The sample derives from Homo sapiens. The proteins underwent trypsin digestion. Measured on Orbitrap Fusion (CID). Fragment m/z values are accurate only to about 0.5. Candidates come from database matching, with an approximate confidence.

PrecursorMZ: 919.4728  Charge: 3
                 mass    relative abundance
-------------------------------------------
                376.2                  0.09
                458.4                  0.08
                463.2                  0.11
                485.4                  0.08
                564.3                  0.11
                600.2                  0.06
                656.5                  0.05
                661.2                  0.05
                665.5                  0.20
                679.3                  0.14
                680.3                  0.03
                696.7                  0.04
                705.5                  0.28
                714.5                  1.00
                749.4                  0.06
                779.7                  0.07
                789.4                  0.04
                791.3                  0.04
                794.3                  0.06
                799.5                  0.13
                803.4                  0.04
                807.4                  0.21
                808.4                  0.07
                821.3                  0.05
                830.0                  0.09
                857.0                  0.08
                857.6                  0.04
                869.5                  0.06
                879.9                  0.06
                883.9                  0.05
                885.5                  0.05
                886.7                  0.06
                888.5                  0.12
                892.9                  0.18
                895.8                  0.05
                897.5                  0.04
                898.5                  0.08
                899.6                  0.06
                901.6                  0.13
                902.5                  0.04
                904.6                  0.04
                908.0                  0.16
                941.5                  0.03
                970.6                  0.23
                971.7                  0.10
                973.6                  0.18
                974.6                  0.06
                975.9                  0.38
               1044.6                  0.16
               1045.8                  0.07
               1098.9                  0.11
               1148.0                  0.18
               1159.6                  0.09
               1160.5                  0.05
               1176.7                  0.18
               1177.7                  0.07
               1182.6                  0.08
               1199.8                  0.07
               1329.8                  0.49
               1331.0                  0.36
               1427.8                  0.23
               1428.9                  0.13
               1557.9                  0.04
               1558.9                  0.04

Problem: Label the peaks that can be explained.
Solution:
ion	m/z
y1	376.2
y2	463.2
y3	564.3
y4	679.3
y5	807.4
y6	970.6
y8	1199.8
y10	1427.8
y10^2	714.5
y11^2	799.5
y12^2	857.0
y13^2	892.9
b3	485.4
b6	803.4
b8	973.6
b9	1044.6
b10	1159.6
b11	1329.8
b11^2	665.5
b13	1557.9
b13^2	779.7
b14^2	830.0
b16^2	975.9
b19^2	1148.0
b11-18^2	656.5
y4 isotope	680.3
y5 isotope	808.4
y6 isotope	971.7
b8 isotope	974.6
b9 isotope	1045.8
b10 isotope	1160.5
y10 isotope	1428.9
b13 isotope	1558.9

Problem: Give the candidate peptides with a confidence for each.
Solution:
* [TMT6plex]-VGVGTC[Carbamidomethyl]GIADK[Acetyl]PMTQYQDTSK[TMT6plex] | secure

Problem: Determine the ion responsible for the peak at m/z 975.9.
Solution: m/z 975.9 represents b16^2, namely the first 16 residues (VGVGTCGIADKPMTQY), charge 2+.